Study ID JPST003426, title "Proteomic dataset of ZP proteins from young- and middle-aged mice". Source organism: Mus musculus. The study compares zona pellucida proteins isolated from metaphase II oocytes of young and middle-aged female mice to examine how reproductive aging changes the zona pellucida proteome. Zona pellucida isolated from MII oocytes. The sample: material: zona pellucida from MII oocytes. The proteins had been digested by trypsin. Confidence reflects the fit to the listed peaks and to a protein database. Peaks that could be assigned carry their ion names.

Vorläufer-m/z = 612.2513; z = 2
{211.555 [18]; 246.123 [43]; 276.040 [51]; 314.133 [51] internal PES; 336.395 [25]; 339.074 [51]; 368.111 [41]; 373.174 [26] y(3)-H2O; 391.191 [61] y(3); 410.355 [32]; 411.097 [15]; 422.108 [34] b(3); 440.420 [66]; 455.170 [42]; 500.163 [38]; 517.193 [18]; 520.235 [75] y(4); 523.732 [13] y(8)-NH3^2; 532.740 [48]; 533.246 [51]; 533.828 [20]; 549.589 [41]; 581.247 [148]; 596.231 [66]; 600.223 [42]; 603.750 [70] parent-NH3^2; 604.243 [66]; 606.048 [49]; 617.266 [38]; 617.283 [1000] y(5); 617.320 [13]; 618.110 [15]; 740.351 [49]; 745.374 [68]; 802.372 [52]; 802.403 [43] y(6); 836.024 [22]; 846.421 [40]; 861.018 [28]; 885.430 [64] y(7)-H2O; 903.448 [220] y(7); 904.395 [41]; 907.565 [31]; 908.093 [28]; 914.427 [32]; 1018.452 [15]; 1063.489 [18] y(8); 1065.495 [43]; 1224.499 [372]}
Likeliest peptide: C[Carbamidomethyl]C[Carbamidomethyl]TK[Carbamidomethyl]PESER, 0.90
Modifications: carbamidomethylation on C1, carbamidomethylation on C2 and carbamidomethylation on K4 | Chemical formula: C46H78N16O19S2 | Monoisotopic mass: 1222.5071 Da | Precursor error: -15.5 ppm | Intensity explained: 47% | Bond coverage: 6 of 8 | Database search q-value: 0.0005 | Source protein: Albumin (ALB, P02769) | Stretches of unproven order: S7-R9